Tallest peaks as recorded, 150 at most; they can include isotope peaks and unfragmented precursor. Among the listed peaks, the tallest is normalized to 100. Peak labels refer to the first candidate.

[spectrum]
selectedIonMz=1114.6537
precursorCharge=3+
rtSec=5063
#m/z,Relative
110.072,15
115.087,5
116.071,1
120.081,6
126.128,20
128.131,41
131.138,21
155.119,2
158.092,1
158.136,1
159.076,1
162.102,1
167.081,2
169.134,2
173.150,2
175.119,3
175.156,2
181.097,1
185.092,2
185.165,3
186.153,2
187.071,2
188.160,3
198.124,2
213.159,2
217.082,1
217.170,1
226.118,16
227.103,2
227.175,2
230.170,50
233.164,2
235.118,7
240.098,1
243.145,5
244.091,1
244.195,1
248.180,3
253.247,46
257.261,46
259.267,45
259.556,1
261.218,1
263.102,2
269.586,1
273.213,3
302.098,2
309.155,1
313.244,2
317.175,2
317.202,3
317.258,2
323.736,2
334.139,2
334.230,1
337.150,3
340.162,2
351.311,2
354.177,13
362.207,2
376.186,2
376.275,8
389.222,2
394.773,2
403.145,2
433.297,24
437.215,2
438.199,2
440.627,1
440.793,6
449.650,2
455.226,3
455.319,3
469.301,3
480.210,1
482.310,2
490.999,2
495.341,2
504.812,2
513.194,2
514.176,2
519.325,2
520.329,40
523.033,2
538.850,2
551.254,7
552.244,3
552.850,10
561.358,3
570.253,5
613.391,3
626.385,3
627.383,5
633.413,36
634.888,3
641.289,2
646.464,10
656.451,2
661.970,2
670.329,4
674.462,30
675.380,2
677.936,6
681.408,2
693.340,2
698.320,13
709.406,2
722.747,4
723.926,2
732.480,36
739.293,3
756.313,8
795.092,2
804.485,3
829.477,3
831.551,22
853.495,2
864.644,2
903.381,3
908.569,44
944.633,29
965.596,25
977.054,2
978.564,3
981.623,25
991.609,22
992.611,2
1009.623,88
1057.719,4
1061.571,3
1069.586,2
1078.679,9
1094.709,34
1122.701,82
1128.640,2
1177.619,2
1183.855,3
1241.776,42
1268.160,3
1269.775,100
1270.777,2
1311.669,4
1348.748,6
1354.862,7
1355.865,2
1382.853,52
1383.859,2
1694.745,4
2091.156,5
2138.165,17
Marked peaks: 110.07 imm. H, 120.08 imm. F, 126.13 reporter ion, 128.13 reporter ion, 131.14 reporter ion, 159.08 int DA-CO, 185.17 int LV-CO, 187.07 int DA, 198.12 int PQ-CO, 213.16 int LV, 217.08 int TD, 226.12 int PQ, 227.18 int IL, 230.17 intact tag, 235.12 int PH, 263.10 int DF, 302.10 int DAD, 317.20 b1, 334.14 int ADF, 354.18 int PQQ, 362.21 int TIF, 376.19 int DFI, 376.28 y1, 403.15 int TDAD, 433.30 y2, 455.23 int PQQT, 455.32 int K(tmt)P, 520.33 y3, 552.85 b6-H2O²⁺, 570.25 int PQQTD, 626.39 b7-H2O²⁺, 633.41 y4, 641.29 int PQQTDA, 646.46 a2, 656.45 b2-H2O, 674.46 b2, 709.41 int PHTIFL, 732.48 y5, 804.49 b10²⁺, 831.55 y6, 908.57 b4, 944.63 y7, 981.62 a5, 991.61 b5-H2O, 992.61 b5-H2O iso1, 1009.62 b5, 1057.72 y8, 1069.59 b15²⁺, 1094.71 a6, 1122.70 b6, 1241.78 a7, 1269.78 b7, 1270.78 b7 iso1, 1354.86 a8, 1355.87 a8 iso1, 1382.85 b8, 1383.86 b8 iso1, 2138.17 b15
Top hit: (tmt)-SK(tmt)PHTIFLPQQTDADFILVVLSGK(tmt), probability 99%
Theoretical neutral mass: 3340.9367 Da
Precursor error: +0.8 ppm
Matched intensity: 72%
Stretches of unproven order: P3-H4, P9-Q10, Q11-D15

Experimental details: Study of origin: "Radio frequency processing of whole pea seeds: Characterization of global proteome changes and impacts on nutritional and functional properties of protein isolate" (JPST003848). The origin of the sample is Lathyrus oleraceus subsp. oleraceus. Experimental condition: material: seed protein isolate. The proteins underwent trypsin digestion. The peptides were measured on Q Exactive.